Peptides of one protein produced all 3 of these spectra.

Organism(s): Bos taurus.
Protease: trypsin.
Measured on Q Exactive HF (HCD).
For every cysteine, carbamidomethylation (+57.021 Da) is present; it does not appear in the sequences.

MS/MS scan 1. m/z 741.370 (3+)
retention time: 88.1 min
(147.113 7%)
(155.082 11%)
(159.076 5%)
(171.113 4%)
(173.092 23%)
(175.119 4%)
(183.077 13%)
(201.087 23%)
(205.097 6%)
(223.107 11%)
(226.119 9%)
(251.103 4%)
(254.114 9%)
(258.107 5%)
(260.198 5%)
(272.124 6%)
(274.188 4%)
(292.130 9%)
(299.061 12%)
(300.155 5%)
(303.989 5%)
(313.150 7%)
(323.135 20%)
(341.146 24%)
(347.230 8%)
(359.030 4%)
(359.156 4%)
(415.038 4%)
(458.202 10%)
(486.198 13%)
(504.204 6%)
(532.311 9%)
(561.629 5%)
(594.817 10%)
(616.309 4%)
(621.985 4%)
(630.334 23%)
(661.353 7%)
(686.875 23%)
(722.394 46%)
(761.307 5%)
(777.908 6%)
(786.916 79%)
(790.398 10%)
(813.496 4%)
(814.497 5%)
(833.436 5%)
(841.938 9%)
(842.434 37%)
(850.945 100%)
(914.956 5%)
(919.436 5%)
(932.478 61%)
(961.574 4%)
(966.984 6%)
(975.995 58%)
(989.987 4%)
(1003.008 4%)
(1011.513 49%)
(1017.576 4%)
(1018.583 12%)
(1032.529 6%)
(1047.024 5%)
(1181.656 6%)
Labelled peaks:
y(1) 147.113
y(2) 260.198
y(3) 347.230
y(5) 532.311
y(6) 661.353
y(7) 790.398
y(8) 919.436
y(9) 1032.529
y(10)²⁺ 594.817
y(11)²⁺ 630.334
y(12)²⁺ 686.875
y(13)²⁺ 722.394
y(14)²⁺ 786.916
y(15)²⁺ 850.945
y(16)²⁺ 932.478
y(17)²⁺ 975.995
y(18)²⁺ 1011.513
y(19)²⁺ 1047.024
b(2) 201.087
b(3) 272.124
b(4) 359.156
y(14)-H2O²⁺ 777.908
y(15)-H2O²⁺ 841.938
y(15)-NH3²⁺ 842.434
y(17)-H2O²⁺ 966.984
y(18)-NH3²⁺ 1003.008
b(2)-H2O 183.077
b(3)-H2O 254.114
b(4)-H2O 341.146
b(5)-H2O 504.204
b(7)-H2O 761.307
a(2) 173.092
int AS 159.076
int SY-CO 223.107
int SY 251.103
int QE 258.107
int YQ 292.130
Putative peptide: EAASYQEALARLEEEGQSLK (confidence 99%)

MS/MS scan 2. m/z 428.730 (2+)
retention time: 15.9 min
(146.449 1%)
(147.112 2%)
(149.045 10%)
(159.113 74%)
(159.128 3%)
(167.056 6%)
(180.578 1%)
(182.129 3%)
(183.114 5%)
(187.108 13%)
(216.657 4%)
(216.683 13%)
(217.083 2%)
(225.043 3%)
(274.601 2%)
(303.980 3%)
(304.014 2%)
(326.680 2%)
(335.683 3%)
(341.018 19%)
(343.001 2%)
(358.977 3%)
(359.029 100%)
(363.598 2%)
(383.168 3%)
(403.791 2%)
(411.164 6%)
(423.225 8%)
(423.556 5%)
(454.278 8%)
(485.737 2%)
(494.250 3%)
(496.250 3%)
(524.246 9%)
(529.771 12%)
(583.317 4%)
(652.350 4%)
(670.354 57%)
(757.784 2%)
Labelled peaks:
y(1) 147.112
y(4) 454.278
y(5) 583.317
y(6) 670.354
y(6)²⁺ 335.683
b(2) 187.108
y(6)-H2O 652.350
y(6)-H2O²⁺ 326.680
a(2) 159.113
int SE 217.083
int SEGH 411.164
Putative peptide: SVSEGHLK (confidence 95%)

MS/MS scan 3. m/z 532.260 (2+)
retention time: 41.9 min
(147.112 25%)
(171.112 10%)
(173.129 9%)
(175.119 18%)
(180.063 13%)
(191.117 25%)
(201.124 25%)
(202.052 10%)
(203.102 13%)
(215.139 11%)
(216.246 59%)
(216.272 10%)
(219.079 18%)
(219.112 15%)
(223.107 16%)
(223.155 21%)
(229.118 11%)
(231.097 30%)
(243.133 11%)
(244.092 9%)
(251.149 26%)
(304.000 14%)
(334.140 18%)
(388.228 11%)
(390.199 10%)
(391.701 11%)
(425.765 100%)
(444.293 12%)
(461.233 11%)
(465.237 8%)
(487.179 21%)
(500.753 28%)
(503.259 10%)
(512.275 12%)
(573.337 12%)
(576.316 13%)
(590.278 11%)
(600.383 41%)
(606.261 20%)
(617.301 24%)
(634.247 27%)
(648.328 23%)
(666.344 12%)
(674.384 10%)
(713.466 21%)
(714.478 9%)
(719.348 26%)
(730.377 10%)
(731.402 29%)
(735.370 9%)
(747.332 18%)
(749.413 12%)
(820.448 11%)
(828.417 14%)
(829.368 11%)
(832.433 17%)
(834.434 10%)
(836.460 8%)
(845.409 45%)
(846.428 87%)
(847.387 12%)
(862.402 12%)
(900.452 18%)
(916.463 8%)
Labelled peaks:
y(1) 175.119
y(4) 388.228
y(5) 503.259
y(6) 617.301
y(7) 730.377
y(8) 845.409
b(2) 219.112
b(3) 334.140
b(7) 747.332
a(2) 191.117
Putative peptide: FADLNDAAAR (confidence 99%)
Looks chimeric with: HM(ox)MAFIEQEANEK, charge 3, m/z 531.91; its peaks: y(1) 147.112, y(3) 390.199, y(4) 461.233, b(4) 487.179, y(5) 590.278, b(5) 634.247

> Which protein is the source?
Glial fibrillary acidic protein (GFAP, Q28115).

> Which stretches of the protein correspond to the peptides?
FADLNDAAAR (257-266), EAASYQEALARLEEEGQSLK (316-335), SVSEGHLK (394-401).

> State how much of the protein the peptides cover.
Coverage by residue: 38 of 428 (9%).